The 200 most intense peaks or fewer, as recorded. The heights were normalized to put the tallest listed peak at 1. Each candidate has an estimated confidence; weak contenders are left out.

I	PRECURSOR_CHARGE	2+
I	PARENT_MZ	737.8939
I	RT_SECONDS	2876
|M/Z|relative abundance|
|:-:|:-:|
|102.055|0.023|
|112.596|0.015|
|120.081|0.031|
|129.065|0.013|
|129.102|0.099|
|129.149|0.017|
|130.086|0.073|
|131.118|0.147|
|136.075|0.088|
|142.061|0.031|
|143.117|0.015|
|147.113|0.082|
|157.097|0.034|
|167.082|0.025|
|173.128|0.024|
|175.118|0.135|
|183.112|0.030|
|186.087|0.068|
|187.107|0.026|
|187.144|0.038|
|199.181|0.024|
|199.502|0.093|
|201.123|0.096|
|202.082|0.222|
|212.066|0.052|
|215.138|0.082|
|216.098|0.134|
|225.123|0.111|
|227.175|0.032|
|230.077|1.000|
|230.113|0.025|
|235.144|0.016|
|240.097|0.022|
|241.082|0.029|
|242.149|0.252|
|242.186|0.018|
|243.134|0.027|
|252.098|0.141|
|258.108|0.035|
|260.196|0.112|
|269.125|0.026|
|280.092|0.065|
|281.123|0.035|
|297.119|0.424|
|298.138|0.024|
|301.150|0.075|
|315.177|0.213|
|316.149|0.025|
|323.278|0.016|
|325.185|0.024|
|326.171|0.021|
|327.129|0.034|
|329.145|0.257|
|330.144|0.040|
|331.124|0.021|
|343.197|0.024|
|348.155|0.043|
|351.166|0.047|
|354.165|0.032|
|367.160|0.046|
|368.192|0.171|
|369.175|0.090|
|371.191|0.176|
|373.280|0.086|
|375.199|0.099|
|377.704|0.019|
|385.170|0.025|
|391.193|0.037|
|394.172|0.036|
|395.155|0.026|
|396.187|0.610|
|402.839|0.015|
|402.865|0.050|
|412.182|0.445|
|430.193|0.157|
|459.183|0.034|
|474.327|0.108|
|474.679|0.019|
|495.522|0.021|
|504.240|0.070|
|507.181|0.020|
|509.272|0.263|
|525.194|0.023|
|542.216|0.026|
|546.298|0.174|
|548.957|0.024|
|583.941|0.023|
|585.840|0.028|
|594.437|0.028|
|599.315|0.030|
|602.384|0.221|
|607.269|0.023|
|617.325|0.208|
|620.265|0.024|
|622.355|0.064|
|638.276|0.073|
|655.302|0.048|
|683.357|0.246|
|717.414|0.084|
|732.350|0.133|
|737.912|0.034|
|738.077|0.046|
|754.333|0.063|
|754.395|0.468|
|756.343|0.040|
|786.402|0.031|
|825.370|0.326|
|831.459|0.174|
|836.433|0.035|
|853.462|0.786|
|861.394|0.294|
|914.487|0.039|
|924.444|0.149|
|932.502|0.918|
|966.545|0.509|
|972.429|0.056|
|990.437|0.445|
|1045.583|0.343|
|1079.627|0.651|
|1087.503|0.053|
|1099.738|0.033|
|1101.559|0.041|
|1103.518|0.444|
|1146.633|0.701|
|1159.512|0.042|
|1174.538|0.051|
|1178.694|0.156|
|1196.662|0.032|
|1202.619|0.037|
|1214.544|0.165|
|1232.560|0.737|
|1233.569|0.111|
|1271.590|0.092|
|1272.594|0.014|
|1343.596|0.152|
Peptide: [Carbamidomethyl]-GDVTITNDGATILK
Reliability: 35%
Other candidates: none
Assignments:
129.102	y1-H2O
130.086	y1-NH3
147.113	y1
202.082	a2
212.066	b2-H2O
230.077	b2
230.113	internal-GAT
242.186	y2-H2O
260.196	y2
298.138	internal-DVT-H2O
301.150	a3
316.149	internal-DVT
329.145	b3
331.124	internal-TND
343.197	internal-GATI
373.280	y3
412.182	b4-H2O
430.193	b4
474.327	y4
602.384	y6
717.414	y7
831.459	y8
914.487	y9-H2O
932.502	y9
1045.583	y10
1146.633	y11

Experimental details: In terms of species, the sample is from Schistosoma mansoni. Conditions of this sample: material: esophageal fragment of adult worm; time: adult, 45 days after mouse infection. enzyme=trypsin. Measurements were performed with Q Exactive HF as the instrument.